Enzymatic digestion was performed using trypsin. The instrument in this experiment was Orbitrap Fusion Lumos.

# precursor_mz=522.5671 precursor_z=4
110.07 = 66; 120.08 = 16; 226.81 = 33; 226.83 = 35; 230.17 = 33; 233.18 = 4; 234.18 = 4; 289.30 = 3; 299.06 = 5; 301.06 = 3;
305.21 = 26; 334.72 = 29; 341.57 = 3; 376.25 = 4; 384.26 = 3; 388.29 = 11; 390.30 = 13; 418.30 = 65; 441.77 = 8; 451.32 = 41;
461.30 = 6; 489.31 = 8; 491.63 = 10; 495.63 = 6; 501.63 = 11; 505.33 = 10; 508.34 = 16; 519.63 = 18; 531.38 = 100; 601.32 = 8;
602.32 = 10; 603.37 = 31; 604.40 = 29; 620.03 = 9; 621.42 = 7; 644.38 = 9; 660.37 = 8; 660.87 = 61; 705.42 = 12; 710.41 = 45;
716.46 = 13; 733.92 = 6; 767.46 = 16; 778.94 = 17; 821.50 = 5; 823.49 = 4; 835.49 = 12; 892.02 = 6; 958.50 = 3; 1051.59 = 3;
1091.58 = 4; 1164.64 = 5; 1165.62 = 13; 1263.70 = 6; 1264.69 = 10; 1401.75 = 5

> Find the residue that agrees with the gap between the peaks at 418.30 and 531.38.
Subtraction gives 113.08, which matches the residue mass of leucine or isoleucine (L/I) (113.08).

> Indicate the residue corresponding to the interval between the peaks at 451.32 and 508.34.
A gap of 57.02 fits glycine (G), residue mass 57.02.

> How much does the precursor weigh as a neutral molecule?
First m/z − 1.00728, then × 4: 2086.239 Da.

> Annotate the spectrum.
y1 +K(+304.21) at 451.32 | y2 +G at 508.34 | y3 +L at 621.42 | y5 +AE at 821.50 | y6^2+ +R at 489.31 | y8^2+ +ID at 603.37 | y9^2+ +D at 660.87 | y10^2+ +V at 710.41 | y11^2+ +H at 778.94 | y11^3+ at 519.63 | y12^2+ +I at 835.49 | b1 +(+304.21)-I at 418.30 | b2 +I at 531.38 | b3^2+ +H at 334.72 | b4^2+ +V at 384.26 | b5^2+ +D at 441.77 | b10^2+ at 733.92 | y3-NH3 at 604.40 | a1 at 390.30 | immonium H at 110.07 | tag ion at 305.21

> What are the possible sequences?
1) (+304.21)-IIHVDIDRAELGK(+304.21), probability 99%

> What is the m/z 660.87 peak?
The ion observed at m/z 660.87 is y9^2+. It represents the last 9 residues (DIDRAELGK), charge 2+.